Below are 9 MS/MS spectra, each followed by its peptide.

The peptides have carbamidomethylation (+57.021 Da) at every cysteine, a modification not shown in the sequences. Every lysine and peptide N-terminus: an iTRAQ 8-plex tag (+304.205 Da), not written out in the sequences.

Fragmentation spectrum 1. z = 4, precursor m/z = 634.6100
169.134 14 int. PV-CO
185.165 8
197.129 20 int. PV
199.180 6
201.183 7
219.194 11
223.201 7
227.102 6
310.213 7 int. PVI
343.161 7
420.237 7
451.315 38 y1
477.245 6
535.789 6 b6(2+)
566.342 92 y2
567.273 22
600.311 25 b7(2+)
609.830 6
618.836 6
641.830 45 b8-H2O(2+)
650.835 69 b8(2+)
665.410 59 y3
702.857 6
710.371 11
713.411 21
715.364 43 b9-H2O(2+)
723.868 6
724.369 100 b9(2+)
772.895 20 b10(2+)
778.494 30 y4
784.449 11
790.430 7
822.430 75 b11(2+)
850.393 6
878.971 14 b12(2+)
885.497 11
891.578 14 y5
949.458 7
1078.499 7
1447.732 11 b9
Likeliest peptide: RM[Oxidation]PAFFETFPVILVDK via the M+1 peak
Confidence: good, 85%
Alternatives: RMP[Oxidation]AFFETFPVILVDK via the M+1 peak [speculative, 10%]
The fragments leave the site open.

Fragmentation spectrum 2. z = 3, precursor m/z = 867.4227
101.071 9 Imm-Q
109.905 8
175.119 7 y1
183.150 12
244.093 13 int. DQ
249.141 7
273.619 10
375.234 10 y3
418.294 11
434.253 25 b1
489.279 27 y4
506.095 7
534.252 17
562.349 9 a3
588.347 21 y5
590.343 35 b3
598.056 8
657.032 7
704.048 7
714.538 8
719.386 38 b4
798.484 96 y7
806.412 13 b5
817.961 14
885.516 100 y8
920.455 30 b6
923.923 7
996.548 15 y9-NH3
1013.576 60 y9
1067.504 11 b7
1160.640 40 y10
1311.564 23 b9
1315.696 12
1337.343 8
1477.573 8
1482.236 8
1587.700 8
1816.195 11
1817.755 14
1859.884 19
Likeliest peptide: EGVESNM[Oxidation]EDQFQSPIVNSLR via the M+1 peak
Confidence: good, 95%

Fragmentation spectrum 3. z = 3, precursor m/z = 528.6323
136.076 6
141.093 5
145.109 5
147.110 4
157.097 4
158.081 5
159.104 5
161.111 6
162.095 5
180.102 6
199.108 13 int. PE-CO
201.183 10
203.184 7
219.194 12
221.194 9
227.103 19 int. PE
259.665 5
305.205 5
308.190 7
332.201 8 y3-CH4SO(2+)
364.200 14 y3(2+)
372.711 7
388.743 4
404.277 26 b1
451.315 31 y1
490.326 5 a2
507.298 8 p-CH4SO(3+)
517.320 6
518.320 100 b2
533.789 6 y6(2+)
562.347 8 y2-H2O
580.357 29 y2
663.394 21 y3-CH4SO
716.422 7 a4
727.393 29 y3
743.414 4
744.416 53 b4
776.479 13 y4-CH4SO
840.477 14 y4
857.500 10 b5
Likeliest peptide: VNPEIM[Oxidation]EK
Confidence: firm, 99%

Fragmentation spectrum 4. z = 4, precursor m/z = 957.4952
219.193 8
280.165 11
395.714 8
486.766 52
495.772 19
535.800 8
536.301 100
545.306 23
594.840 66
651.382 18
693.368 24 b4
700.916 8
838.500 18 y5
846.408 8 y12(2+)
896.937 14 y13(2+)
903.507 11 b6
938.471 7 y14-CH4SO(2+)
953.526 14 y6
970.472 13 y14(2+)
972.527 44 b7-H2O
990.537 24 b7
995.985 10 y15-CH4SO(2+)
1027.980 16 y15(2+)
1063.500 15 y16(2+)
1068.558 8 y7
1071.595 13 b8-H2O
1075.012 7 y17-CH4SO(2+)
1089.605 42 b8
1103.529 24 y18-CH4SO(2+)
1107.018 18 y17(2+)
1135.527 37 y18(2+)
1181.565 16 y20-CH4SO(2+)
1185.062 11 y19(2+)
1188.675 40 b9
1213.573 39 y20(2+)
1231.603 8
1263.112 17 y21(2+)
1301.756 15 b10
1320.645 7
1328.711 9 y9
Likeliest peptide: VSDSPLSVVIVGVGSADFTSM[Oxidation]EFLDDSSGKR via the M+1 peak
Confidence: firm, 99%

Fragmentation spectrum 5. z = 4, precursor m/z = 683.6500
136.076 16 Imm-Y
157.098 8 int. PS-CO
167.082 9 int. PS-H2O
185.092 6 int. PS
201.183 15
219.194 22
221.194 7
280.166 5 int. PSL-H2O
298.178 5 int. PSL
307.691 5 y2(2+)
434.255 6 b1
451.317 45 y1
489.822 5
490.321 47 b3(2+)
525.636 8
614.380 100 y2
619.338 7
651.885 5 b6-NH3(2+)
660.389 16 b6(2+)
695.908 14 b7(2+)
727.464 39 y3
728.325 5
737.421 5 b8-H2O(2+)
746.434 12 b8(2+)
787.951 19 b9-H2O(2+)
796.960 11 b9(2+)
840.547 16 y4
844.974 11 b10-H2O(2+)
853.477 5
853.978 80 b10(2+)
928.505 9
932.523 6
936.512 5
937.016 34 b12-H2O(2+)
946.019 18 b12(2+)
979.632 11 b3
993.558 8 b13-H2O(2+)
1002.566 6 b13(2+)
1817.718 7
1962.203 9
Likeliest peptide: ELKPQDATTNPSLIYK via the M+1 peak
Confidence: firm, 99%

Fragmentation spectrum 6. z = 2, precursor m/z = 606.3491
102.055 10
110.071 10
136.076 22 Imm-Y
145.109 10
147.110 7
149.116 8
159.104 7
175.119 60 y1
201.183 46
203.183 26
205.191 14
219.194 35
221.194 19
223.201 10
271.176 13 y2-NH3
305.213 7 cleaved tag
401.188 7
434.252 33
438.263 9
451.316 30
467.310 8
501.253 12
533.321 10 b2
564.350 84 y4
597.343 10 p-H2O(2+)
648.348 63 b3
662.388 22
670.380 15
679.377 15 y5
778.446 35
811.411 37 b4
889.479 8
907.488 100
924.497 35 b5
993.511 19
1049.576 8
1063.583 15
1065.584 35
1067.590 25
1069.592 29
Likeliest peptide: LDDYLIR
Confidence: firm, 99%

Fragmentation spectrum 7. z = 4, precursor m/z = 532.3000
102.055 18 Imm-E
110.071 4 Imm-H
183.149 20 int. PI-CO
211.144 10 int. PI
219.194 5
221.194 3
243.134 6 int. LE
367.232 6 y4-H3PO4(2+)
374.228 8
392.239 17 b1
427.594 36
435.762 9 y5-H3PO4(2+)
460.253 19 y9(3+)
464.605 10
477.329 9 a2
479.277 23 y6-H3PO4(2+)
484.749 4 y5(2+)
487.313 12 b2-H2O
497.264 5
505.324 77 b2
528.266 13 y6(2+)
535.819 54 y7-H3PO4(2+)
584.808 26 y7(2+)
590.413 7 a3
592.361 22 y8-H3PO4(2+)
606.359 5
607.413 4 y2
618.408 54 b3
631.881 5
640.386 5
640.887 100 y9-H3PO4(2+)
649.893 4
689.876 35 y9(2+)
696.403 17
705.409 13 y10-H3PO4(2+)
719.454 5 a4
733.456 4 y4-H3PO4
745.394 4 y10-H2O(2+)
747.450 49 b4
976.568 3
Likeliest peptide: SLLEPILSHGS[Phospho]KR via the M+1 peak
Confidence: firm, 99%

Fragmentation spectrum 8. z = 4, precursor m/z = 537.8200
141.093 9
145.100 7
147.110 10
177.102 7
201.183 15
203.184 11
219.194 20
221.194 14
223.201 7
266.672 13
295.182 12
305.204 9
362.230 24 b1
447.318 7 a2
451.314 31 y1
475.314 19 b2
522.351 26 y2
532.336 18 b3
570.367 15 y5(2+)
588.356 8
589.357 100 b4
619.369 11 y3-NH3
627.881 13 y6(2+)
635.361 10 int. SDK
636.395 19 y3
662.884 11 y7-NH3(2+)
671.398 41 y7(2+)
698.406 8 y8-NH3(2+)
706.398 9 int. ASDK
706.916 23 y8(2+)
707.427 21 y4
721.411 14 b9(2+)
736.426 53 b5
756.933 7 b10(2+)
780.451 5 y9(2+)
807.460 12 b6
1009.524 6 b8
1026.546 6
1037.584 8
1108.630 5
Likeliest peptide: GLGGFASDKANAK
Confidence: firm, 99%

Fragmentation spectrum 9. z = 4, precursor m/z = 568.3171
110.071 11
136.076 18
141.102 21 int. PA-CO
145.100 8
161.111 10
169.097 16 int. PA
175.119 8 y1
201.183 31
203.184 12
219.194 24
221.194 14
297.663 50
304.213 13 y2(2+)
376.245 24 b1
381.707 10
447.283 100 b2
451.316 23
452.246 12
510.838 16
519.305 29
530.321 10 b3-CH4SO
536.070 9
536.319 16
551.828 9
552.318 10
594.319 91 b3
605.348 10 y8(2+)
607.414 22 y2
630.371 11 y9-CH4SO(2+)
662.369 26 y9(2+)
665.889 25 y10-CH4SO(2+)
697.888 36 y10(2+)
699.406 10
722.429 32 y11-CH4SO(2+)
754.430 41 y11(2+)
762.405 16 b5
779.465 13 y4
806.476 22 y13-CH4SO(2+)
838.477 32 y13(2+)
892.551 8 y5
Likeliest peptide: AAM[Oxidation]PALANAM[Oxidation]VIGDKR via the M+1 peak
Confidence: firm, 99%

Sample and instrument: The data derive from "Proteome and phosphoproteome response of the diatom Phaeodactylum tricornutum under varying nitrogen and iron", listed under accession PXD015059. organism=Phaeodactylum tricornutum. The measurements were made on LTQ Orbitrap Velos.